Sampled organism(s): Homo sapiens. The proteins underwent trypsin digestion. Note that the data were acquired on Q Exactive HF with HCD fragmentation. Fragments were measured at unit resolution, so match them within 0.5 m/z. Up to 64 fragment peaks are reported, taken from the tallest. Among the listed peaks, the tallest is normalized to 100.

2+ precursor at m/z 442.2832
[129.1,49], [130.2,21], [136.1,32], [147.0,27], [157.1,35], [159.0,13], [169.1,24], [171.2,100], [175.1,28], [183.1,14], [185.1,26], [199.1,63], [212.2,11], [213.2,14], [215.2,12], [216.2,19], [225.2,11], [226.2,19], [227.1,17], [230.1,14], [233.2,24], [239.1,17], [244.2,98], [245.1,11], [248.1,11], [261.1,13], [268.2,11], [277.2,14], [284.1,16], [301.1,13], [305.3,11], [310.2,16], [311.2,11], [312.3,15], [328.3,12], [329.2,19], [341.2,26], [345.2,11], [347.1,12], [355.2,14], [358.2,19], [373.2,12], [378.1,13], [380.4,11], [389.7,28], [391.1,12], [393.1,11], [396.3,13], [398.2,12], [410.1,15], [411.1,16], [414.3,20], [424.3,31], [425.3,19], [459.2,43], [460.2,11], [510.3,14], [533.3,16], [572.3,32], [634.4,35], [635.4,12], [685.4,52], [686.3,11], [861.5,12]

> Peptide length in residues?
Number of residues: 8.

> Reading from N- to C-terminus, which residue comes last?
K = lysine.

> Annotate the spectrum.
ion	m/z
y1-H2O	129.1
y1	147.0
a2	171.2
b2	199.1
y2-H2O	226.2
y4(2+)	230.1
y2	244.2
a3	284.1
b3	312.3
y3-NH3	341.2
y3	358.2
y4	459.2
y4 13C	460.2
y5	572.3
y6	685.4
y6 13C	686.3

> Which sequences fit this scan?
1. VVLITNPK (99%)

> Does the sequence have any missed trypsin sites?
It has none.

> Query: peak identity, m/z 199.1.
The peak at m/z 199.1 belongs to b2, i.e. the first 2 residues (VV), charge 1+.

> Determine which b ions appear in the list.
b2 and b3.

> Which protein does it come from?
Transmembrane protein 62 (TMEM62, Q0P6H9), residues 312 to 319.